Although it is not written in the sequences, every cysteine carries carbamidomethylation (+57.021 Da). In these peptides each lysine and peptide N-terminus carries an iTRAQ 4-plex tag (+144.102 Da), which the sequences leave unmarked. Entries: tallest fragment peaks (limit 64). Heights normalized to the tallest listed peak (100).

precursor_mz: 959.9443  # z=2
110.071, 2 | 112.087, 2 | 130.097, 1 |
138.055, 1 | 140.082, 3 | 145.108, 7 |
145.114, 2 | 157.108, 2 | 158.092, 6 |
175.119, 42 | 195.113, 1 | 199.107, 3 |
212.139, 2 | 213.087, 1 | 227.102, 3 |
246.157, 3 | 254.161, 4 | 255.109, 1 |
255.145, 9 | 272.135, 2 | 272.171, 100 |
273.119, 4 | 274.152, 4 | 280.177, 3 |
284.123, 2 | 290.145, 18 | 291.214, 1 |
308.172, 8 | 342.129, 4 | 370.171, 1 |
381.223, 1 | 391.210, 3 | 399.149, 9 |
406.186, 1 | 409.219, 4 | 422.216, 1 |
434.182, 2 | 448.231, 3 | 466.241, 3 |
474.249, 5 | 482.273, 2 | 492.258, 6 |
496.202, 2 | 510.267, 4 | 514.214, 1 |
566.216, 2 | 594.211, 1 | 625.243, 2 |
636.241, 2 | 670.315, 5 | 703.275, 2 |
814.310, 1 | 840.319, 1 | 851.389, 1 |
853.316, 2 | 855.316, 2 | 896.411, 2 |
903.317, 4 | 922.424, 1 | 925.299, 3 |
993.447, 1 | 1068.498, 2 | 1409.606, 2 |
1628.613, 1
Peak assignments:
mz,ion
175.12,y1
272.17,y2
670.32,y6
896.41,y8
1068.50,y10
1409.61,y13
308.17,b1
409.22,b2
510.27,b3
851.39,b6
922.42,b7
157.11,y1-H2O
158.09,y1-NH3
254.16,y2-H2O
255.15,y2-NH3
370.17,y3-NH3
391.21,b2-H2O
492.26,b3-H2O
280.18,a1
381.22,a2
482.27,a3
199.11,int. TP
213.09,int. DP
227.10,int. PE
284.12,int. EPG
342.13,int. PED
399.15,int. PGED
496.20,int. PGEDP
514.21,int. PEDAT
625.24,int. PEPGED
112.09,R-NH3 immonium
145.11,cleaved tag
Peptide call: YTTPEDATPEPGEDPR (99%)
PTMs: only the fixed ones; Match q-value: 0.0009; Measured neutral mass: 1917.874 Da; Order taken from the database: P4-D6, P9-E10, P11-D14

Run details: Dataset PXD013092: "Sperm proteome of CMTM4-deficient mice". Species: Mus musculus. Recorded for this sample: material: sperm; itraq mix: Cmtm4 knockout and wild type. The proteins had been digested by trypsin. Note that the instrument was Q Exactive.